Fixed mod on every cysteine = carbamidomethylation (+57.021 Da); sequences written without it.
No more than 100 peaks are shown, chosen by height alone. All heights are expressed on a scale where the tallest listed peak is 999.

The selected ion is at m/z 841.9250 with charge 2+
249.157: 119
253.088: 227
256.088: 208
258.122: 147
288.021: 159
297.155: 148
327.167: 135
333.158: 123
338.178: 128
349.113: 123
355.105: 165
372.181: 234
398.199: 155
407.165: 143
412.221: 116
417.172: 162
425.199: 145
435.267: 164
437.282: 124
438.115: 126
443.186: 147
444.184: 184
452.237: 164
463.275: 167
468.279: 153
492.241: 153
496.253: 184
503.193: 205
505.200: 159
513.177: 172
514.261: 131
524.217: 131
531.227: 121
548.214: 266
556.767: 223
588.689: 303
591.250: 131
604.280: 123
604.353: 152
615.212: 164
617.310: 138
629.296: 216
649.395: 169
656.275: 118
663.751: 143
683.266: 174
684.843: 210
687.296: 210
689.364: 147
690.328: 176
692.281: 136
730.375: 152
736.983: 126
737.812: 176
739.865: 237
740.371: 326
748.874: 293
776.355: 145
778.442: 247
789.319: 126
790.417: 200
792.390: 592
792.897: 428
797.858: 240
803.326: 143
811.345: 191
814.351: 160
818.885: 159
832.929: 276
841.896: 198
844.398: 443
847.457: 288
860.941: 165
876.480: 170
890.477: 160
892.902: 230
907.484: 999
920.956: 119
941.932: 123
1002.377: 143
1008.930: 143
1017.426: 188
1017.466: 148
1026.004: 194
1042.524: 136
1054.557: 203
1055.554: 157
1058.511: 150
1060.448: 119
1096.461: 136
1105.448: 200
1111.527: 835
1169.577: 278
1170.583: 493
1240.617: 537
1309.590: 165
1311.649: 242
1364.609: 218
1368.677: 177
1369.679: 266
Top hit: VSQGAADFEETLFIR (0.99)
Modified residues: none; Elemental formula: C75H115N19O25; Calculated monoisotopic mass: 1681.8312 Da; Precursor mass error: +2.6 ppm; Matched intensity: 34%; Stretches of unproven order: T11-L12, F13-R15
Fragment matches:
- 297.155: b3-H2O
- 372.181: b4
- 435.267: y3
- 496.253: b6-H2O
- 514.261: b6
- 629.296: b7
- 649.395: y5
- 684.843: y12²⁺
- 739.865: y13-H2O²⁺
- 740.371: y13-NH3²⁺
- 748.874: y13²⁺
- 776.355: b8
- 778.442: y6
- 792.390: y14²⁺
- 792.897: y14²⁺+i
- 832.929: p-H2O²⁺
- 907.484: y7
- 1017.426: b10-NH3
- 1054.557: y8
- 1055.554: y8+i
- 1169.577: y9
- 1240.617: y10
- 1311.649: y11
- 1368.677: y12
- 1369.679: y12+i

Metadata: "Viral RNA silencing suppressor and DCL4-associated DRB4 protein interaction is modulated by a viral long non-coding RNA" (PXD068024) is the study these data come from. The specimen is from Nicotiana benthamiana. Recorded for this sample: material: leaf; treatment: TurboID-EYFP-p14 (bait); extract: streptavidin enrichment of biotinylated proteins; dose: 200 µM biotin; time: 40 h post-infiltration plus 6 h biotin; method: timsTOF Pro 2, DDA. The enzyme used for digestion was trypsin.